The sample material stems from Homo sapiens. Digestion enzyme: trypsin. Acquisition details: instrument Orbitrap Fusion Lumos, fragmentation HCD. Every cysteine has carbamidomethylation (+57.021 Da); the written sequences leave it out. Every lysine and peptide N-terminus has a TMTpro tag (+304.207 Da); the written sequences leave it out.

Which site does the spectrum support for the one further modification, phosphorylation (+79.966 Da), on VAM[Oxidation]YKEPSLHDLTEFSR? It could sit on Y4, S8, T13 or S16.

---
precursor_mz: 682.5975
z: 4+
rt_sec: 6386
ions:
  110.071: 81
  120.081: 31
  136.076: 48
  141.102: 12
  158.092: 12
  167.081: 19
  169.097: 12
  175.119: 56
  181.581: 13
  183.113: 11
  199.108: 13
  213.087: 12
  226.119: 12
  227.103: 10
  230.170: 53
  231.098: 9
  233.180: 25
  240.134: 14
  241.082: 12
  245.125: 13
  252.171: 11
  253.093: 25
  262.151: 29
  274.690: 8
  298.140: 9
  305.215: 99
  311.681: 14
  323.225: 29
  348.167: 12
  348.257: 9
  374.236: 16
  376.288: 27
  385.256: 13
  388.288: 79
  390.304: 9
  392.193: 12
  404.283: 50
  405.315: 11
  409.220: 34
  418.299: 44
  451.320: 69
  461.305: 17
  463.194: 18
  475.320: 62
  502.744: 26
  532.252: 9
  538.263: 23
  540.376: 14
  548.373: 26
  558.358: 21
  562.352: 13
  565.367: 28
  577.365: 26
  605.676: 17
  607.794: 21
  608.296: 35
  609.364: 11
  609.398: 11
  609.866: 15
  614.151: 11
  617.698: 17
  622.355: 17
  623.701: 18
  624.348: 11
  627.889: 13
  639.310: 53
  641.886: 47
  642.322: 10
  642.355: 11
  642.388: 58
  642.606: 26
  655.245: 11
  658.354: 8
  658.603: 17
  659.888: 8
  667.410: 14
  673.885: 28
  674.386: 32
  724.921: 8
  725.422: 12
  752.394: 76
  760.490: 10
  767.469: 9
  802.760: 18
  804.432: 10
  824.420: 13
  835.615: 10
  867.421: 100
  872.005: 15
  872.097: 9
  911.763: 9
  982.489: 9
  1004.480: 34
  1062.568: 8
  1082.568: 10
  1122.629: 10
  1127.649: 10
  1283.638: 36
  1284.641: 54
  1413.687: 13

Localization to S8 is in line with b5^2 at 609.364 and b6^2 at 673.885; localization to Y4 is not. Take y5 at 639.310, y6 at 752.394 and y7 at 867.421: this evidence fits S8 and not T13. With the modification on S8 there is a fit to y5 at 639.310, y6 at 752.394 and y7 at 867.421; with it on S16 there is not. The modification is placed on S8, which gives VAM[Oxidation]YKEPS[Phospho]LHDLTEFSR.

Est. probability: 99%
Assignments: y1 +R at 175.119, y2 +S at 262.151, y3 +F at 409.220, y4 +E at 538.263, y5 +T at 639.310, y6 +L at 752.394, y7 +D at 867.421, y8 +H at 1004.480, y8^2 at 502.744, b1 +V at 404.283, b2 +A at 475.320, b3 +M[Oxidation] at 622.355, b5^2 +YK at 609.364, b6^2 +E at 673.885, y1-NH3 at 158.092, y2-NH3 at 245.125, y3-NH3 at 392.193, y11-H3PO4 at 1283.638, y11-H3PO4^2 at 642.322, b3-CH4SO at 558.358, a1 at 376.288, Imm-H at 110.071, Imm-F at 120.081, Imm-Y at 136.076, intact tag at 305.215, b5^2 13C at 609.866, b6^2 13C at 674.386, y11-H3PO4 13C at 1284.641